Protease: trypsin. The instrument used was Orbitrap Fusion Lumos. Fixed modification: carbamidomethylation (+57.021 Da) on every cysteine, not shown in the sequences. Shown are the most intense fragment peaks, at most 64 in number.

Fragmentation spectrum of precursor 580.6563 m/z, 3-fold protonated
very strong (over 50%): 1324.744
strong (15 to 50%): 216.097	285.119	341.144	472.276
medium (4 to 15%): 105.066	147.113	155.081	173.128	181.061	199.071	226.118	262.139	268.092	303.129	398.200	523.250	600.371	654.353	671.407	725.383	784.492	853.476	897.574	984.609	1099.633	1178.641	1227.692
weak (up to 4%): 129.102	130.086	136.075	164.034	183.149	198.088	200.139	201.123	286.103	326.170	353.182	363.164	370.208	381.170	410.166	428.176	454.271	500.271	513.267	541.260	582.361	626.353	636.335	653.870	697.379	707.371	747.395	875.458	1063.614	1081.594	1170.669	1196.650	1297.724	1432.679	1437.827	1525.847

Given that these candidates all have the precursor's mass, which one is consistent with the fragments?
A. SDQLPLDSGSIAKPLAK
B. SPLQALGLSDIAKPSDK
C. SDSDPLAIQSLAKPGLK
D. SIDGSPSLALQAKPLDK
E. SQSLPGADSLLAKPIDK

It is E, SQSLPGADSLLAKPIDK. The number of matched b and y ions is 3 for A, 2 for B, 1 for C, 6 for D and 16 for E.

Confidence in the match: high
Peak annotations: 1324.744: y(13) | 472.276: y(4) | 216.097: b(2) | 285.119: b(3)-H2O | 341.144: internal-PGAD | 784.492: y(7) | 1227.692: y(12) | 671.407: y(6) | 303.129: b(3) | 984.609: y(9) | 262.139: y(2) | 600.371: y(5) | 173.128: internal-SL-CO | 1099.633: y(10) | 226.118: internal-PGA | 897.574: y(8) | 155.081: internal-PG | 398.200: b(4)-H2O | 147.113: y(1) | 199.071: b(2)-NH3 | 1437.827: y(14) | 653.870: y(13)-H2O^2 | 541.260: internal-PGADSL | 129.102: y(1)-H2O | 286.103: b(3)-NH3 | 428.176: internal-PGADS | 513.267: b(5) | 326.170: internal-PID | 130.086: y(1)-NH3 | 1170.669: y(11) | 201.123: internal-SL | 582.361: y(5)-H2O | 198.088: b(2)-H2O | 200.139: internal-AK